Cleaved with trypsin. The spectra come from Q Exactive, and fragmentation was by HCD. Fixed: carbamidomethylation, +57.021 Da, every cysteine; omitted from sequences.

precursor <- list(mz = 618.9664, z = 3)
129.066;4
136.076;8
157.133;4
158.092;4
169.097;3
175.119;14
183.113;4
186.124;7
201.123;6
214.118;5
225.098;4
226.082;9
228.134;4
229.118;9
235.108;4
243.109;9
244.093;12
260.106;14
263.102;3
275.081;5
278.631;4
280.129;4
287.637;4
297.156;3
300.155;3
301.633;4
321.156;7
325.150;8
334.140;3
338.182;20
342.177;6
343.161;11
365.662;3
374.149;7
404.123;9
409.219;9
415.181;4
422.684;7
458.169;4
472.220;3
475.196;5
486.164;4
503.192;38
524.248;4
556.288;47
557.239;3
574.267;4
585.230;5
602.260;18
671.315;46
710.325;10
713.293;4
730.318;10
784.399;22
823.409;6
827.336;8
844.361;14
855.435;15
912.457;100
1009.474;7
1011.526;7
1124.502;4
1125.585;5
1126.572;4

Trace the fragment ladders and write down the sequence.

Neutral precursor mass: 1853.877 Da, from m/z 618.9664 at charge 3+.

y ions, from the C-terminus, starting at water plus a proton (19.018):
y1 175.119: +156.101 = R
y2 338.182: +163.063 = Y
y3 409.219: +71.037 = A
y4 556.288: +147.069 = F
y5 671.315: +115.027 = D
y6 784.399: +113.084 = L/I
y7 855.435: +71.036 = A
y8 912.457: +57.022 = G
y9 1011.526: +99.069 = V
Last y ion to MH+: 843.36 = unidentified residues

The b ladder begins at 1.007 (a proton) and is read from the N-terminus:
b2 260.106: +259.099 = possibly C(+57.02) + V, or M + Q
b3 374.149: +114.043 = N
b4 503.192: +129.043 = E
b5 602.260: +99.068 = V
b6 730.318: +128.058 = Q
b7 844.361: +114.043 = N

These singly charged ions give only part of the sequence: [259.099]NEVQNVGALDFAYR. Any L could be I.

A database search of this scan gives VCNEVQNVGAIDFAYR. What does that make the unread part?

VC(cam) accounts for the 259.099 gap (calc. 259.099).
The whole peptide comes to 1853.873 Da, against 1853.877 measured.

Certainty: high, 99%
Matched peaks: 175.119 [y1 +R] | 338.182 [y2 +Y] | 409.219 [y3 +A] | 556.288 [y4 +F] | 671.315 [y5 +D] | 784.399 [y6 +I] | 855.435 [y7 +A] | 912.457 [y8 +G] | 1011.526 [y9 +V] | 260.106 [b2 +VC] | 374.149 [b3 +N] | 503.192 [b4 +E] | 602.260 [b5 +V] | 730.318 [b6 +Q] | 844.361 [b7 +N] | 158.092 [y1-17] | 321.156 [y2-17] | 486.164 [b4-17] | 585.230 [b5-17] | 713.293 [b6-17] | 827.336 [b7-17] | 475.196 [a4] | 574.267 [a5] | 129.066 [internal GA] | 186.124 [internal NV-28] | 214.118 [internal NV] | 226.082 [internal NE-18] | 228.134 [internal VQ] | 235.108 [internal AY] | 243.109 [internal QN] | 244.093 [internal NE] | 263.102 [internal DF] | 275.081 [internal CN] | 300.155 [internal AID] | 325.150 [internal NEV-18] | 334.140 [internal DFA] | 342.177 [internal VQN] | 343.161 [internal NEV] | 404.123 [internal CNE] | 136.076 [Y immonium]
Apparently also in the isolation window: LDGELWADYR (2+, m/z 619.30): 229.118 [b2] | 415.181 [b4] | 524.248 [y4] | 710.325 [y5] | 823.409 [y6] | 1009.474 [y8] | 1124.502 [y9]